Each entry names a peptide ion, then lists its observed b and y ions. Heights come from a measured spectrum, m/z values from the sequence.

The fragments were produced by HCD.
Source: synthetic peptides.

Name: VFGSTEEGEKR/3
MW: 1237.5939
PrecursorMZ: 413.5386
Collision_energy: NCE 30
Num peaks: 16
175.119 26 y1+
247.144 11 b2+
303.214 30 y2+
309.664 5 y5++
374.185 9 y6++
424.709 37 y7++
432.257 4 y3+
468.225 33 y8++
489.278 39 y4+
496.736 100 y9++
570.270 55 y10++
618.321 47 y5+
747.363 37 y6+
848.411 18 y7+
935.443 9 y8+
992.464 10 y9+

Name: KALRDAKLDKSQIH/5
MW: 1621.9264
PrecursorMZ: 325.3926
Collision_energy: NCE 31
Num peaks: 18
156.077 100 y1+
200.139 4 b2+
269.161 20 y2+
292.679 4 b5++
306.677 9 y5++
323.522 2 y8+++
328.198 2 b6++
347.201 5 y9+++
364.190 15 y6++
420.732 12 y7++
475.272 3 y12+++
484.251 23 y4+
484.780 4 y8++
506.301 3 b9++
584.352 7 b5+
612.346 7 y5+
655.389 16 b6+
727.373 7 y6+

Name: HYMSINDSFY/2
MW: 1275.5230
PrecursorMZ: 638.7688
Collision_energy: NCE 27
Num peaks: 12
182.081 100 y1+
301.130 15 b2+
329.150 40 y2+
431.182 8 b7++
432.170 10 b3+
474.698 6 b8++
519.202 14 b4+
632.286 31 b5+
746.329 28 b6+
861.356 42 b7+
948.388 86 b8+
1095.456 39 b9+

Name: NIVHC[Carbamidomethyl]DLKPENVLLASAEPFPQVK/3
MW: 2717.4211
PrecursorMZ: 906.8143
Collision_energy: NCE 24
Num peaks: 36
147.113 7 y1+
228.134 16 b2+
246.181 5 y2+
327.203 10 b3+
464.262 7 b4+
471.293 32 y4+
539.279 3 b9++
603.800 4 b10++
624.292 4 b5+
660.822 6 b11++
710.356 22 b12++
715.414 58 y6+
739.319 12 b6+
766.898 41 b13++
823.440 49 b14++
844.456 27 y7+
852.403 22 b7+
858.959 38 b15++
869.972 6 y16++
902.475 27 b16++
915.493 30 y8+
934.020 5 y17++
937.993 14 b17++
980.498 13 b8+
990.562 9 y18++
1002.515 100 b18++
1002.525 100 y9+
1051.041 4 b19++
1073.563 56 y10+
1124.575 20 b20++
1128.091 9 y20++
1186.647 36 y11+
1196.620 20 y21++
1206.594 5 b10+
1286.665 4 b23++
1299.731 18 y12+

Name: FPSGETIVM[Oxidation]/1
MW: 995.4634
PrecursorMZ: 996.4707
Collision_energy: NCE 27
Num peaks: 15
166.053 11 y1+
245.128 8 b2+
265.122 29 y2+
332.160 5 b3+
378.206 8 y3+
389.182 5 b4+
479.253 12 y4+
518.225 44 b5+
608.296 2 y5+
619.272 52 b6+
665.317 5 y6+
732.356 100 b7+
752.349 5 y7+
831.425 83 b8+
849.402 20 y8+

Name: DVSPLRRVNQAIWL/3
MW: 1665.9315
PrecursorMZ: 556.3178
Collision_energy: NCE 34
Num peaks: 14
132.102 34 y1+
215.103 4 b2+
318.181 18 y2+
462.275 2 b8++
519.296 2 b9++
583.325 17 b10++
618.844 80 b11++
668.373 2 b6+
675.386 100 b12++
683.409 2 y11++
726.925 10 y12++
768.426 35 b13++
1236.681 1 b11+
1349.765 1 b12+

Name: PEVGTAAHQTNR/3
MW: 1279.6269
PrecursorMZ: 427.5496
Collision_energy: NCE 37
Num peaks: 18
175.119 36 y1+
227.103 77 b2+
289.162 8 y2+
326.171 11 b3+
328.167 68 y5++
363.686 22 y6++
382.190 6 b8++
390.210 54 y3+
399.204 15 y7++
449.728 16 y8++
478.239 23 y9++
518.268 100 y4+
527.773 7 y10++
655.327 93 y5+
726.364 63 y6+
797.401 47 y7+
898.449 13 y8+
955.470 52 y9+